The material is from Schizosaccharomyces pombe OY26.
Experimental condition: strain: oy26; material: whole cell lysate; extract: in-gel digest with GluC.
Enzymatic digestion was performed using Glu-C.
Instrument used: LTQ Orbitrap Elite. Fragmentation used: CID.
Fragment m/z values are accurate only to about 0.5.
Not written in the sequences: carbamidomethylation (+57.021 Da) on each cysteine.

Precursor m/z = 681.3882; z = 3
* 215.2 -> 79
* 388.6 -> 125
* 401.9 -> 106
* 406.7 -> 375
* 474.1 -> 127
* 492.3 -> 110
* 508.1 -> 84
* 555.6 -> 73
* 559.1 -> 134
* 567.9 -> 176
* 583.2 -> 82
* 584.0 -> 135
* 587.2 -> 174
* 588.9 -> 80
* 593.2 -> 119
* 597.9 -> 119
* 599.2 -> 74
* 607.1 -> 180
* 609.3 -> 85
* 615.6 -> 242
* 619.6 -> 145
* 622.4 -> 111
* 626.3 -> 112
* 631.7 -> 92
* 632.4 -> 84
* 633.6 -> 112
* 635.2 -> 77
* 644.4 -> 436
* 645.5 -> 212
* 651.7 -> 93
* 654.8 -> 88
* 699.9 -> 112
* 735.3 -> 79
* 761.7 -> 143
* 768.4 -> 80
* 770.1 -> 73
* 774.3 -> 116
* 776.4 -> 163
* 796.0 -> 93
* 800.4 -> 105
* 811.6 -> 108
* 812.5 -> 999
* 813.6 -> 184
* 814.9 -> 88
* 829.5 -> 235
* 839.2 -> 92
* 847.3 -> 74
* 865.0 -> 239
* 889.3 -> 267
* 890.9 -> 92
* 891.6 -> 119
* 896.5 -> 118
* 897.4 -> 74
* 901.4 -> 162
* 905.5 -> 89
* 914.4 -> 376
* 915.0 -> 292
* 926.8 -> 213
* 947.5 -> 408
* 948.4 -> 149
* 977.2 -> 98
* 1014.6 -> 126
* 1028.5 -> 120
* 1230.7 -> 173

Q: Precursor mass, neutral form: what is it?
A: First m/z − 1.00728, then × 3: 2041.143 Da.

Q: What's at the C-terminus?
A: Alanine (A)

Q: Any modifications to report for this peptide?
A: None to report.

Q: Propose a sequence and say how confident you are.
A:
1. TIVASTTKVISEPAPRVTTA | 99%

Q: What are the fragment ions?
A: 215.2 [b2], 401.9 [b8²⁺], 406.7 [y8²⁺], 508.1 [b10²⁺], 607.1 [b12-H2O²⁺], 626.3 [y6-H2O], 644.4 [y6], 645.5 [y6+i], 699.9 [b14²⁺], 735.3 [y14²⁺], 812.5 [y8], 813.6 [y8+i], 829.5 [y16²⁺], 865.0 [y17²⁺], 901.4 [b9], 914.4 [y18²⁺], 926.8 [b18²⁺], 977.2 [b19²⁺], 1014.6 [b10], 1028.5 [y10], 1230.7 [b12]